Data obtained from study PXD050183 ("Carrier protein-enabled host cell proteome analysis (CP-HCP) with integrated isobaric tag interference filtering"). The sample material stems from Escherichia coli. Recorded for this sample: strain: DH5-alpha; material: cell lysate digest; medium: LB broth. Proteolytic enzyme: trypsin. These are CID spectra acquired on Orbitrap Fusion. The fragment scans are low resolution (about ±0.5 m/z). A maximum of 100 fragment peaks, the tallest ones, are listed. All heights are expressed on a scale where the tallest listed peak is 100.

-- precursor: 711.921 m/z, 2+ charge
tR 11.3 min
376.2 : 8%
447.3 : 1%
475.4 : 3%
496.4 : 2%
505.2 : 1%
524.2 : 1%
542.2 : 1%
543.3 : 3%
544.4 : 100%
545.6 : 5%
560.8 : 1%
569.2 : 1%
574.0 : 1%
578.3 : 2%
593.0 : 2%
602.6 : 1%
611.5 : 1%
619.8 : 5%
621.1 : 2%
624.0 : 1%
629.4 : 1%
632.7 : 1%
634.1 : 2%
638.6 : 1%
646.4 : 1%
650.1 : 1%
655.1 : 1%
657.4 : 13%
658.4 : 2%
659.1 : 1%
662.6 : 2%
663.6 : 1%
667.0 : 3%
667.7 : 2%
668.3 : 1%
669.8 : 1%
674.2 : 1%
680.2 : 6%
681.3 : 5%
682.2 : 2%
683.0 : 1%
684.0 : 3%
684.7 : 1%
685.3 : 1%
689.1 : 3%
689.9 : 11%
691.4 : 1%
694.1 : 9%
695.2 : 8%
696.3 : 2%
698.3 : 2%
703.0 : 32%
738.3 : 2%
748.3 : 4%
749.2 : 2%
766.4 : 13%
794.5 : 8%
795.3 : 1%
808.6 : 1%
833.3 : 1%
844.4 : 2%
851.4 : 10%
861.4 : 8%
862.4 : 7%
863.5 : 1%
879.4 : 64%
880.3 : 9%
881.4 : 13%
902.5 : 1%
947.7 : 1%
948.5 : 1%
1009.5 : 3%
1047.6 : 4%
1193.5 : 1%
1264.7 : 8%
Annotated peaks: 376.2 y1, 544.4 y3, 657.4 y4, 794.5 y5, 881.4 y6, 1009.5 y7, 619.8 y9^2, 766.4 b7, 879.4 b8, 1047.6 b10, 748.3 b7-H2O, 861.4 b8-H2O, 851.4 a8, 703.0 precursor-H2O^2, 658.4 y4 M+1, 749.2 b7-H2O M+1, 795.3 y5 M+1, 880.3 b8 M+1
Peptide matches:
1. LATQQSHIPAK[TMT6plex]	0.99
Monoisotopic mass: 1421.8194 Da | Share of listed intensity explained: 69% | Cleavages seen: 7 of 10 | Neutral mass: 1421.827 Da